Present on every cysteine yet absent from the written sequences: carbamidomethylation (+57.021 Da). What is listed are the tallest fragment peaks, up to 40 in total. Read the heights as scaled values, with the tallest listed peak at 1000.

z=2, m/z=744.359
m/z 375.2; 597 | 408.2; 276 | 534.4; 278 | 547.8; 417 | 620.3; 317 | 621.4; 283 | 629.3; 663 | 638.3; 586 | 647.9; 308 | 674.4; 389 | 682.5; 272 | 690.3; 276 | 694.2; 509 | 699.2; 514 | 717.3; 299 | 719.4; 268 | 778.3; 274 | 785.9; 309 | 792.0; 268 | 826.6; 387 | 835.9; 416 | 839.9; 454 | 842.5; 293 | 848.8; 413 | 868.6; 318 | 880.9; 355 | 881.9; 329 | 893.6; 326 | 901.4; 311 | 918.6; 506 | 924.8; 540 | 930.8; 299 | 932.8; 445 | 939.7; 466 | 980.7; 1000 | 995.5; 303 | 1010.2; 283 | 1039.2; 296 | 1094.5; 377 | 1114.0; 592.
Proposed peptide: (+27.99)-IAYGTQGSSGYSLR
Confidence in the match: good, 90%
Not ruled out: none
Mods: formylation on the N-terminus; Explained intensity: 13%; Source protein: Plasma kallikrein (KLKB1, P03952); Measured neutral mass: 1486.703 Da
Assignments: 375.2 (y3), 534.4 (b5), 682.5 (y6), 719.4 (b7), 826.6 (y8), 893.6 (b9)

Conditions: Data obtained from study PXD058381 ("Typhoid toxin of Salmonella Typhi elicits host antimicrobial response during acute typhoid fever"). The sample originates from Homo sapiens. Sample details: material: blood plasma, immunodepleted of 14 abundant proteins. Digest: trypsin. Measured on LTQ Orbitrap Elite (CID). Fragment m/z values are accurate only to about 0.5.